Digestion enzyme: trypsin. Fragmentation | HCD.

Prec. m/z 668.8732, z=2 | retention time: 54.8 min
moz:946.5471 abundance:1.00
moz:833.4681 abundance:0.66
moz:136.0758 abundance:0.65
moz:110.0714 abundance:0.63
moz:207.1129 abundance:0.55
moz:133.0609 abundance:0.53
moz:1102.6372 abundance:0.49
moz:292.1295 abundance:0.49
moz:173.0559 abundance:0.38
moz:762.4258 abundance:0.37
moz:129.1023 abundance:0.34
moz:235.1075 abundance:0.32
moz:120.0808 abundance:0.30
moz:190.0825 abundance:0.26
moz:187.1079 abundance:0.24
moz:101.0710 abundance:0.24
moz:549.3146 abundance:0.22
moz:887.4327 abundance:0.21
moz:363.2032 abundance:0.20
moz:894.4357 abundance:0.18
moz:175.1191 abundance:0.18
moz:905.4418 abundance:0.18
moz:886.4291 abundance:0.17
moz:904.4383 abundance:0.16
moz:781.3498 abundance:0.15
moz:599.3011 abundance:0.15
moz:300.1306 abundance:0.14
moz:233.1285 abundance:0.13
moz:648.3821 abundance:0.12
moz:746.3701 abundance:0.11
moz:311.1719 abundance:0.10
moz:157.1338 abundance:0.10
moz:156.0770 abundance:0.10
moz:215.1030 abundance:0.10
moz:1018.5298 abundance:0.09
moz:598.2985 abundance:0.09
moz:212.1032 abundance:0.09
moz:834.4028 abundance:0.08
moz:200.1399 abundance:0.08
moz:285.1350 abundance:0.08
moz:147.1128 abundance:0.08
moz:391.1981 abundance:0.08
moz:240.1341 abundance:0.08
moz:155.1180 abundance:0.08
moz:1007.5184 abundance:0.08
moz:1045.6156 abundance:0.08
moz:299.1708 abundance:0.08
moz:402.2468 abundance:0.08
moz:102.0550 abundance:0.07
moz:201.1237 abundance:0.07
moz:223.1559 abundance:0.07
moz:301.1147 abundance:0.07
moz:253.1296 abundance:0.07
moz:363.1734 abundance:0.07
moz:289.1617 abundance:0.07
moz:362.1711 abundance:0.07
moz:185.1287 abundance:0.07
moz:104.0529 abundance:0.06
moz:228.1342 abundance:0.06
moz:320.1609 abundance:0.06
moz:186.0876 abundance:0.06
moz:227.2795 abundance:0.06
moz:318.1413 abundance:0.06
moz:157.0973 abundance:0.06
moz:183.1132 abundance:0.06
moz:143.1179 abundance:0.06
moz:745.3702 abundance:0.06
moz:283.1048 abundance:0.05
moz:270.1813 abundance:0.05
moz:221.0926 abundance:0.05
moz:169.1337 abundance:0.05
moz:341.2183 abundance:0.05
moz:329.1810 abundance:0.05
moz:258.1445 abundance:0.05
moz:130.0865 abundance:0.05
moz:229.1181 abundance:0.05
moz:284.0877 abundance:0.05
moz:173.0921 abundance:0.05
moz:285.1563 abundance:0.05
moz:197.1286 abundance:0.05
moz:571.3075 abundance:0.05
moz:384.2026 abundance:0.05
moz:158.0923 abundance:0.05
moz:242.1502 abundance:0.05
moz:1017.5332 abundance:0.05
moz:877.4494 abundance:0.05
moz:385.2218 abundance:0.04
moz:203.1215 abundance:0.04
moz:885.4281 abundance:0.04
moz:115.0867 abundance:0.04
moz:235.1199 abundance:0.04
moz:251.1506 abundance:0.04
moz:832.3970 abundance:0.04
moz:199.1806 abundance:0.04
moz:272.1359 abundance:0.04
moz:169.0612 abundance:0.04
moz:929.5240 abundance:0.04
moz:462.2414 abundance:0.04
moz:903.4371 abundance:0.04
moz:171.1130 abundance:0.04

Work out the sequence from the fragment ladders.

The 2+ precursor at m/z 668.8732 corresponds to a neutral mass of 1335.732 Da.

y series, read from the C-terminus, starting from water plus a proton (19.018):
y1 175.1191: +156.1013 = R
y2 289.1617: +114.0426 = N
y3 402.2468: +113.0851 = L/I
y4 549.3146: +147.0678 = F
y5 648.3821: +99.0675 = V
y6 762.4258: +114.0437 = N
y7 833.4681: +71.0423 = A
y8 946.5471: +113.0790 = L/I
y9 1045.6156: +99.0685 = V
y10 1102.6372: +57.0216 = G
What is left from the last y ion to MH+: 234.10 = maybe A + Y, or F + S, or H + P; order not shown

From the N-terminus, the b series, with one proton (1.007) as its origin:
b2 235.1075: +234.1002 = maybe A + Y, or F + S, or H + P; order not shown
b3 292.1295: +57.0220 = G
b4 391.1981: +99.0686 = V

Sequence with mass gaps: {234.1002}GVLANVFLNR. Read L as L or I.

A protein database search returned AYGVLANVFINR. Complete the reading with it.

The gap of 234.1002 is AY, calculated 234.100.
Peptide mass: 1335.730 Da (calculated).

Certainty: 99%
Labelled peaks: 175.1191 (y1) | 289.1617 (y2) | 402.2468 (y3) | 549.3146 (y4) | 648.3821 (y5) | 762.4258 (y6) | 833.4681 (y7) | 946.5471 (y8) | 1045.6156 (y9) | 1102.6372 (y10) | 235.1075 (b2) | 292.1295 (b3) | 391.1981 (b4) | 158.0923 (y1-NH3) | 272.1359 (y2-NH3) | 385.2218 (y3-NH3) | 929.5240 (y8-NH3) | 207.1129 (a2) | 363.2032 (a4) | 129.1023 (internal-GV-CO) | 157.0973 (internal-GV) | 157.1338 (internal-LA-CO) | 185.1287 (internal-LA) | 186.0876 (internal-AN) | 200.1399 (internal-IN-CO) | 221.0926 (internal-YG) | 228.1342 (internal-IN) | 270.1813 (internal-GVL) | 285.1563 (internal-ANV) | 299.1708 (internal-LAN) | 320.1609 (internal-YGV) | 341.2183 (internal-GVLA) | 120.0808 (imm(F)) | 136.0758 (imm(Y))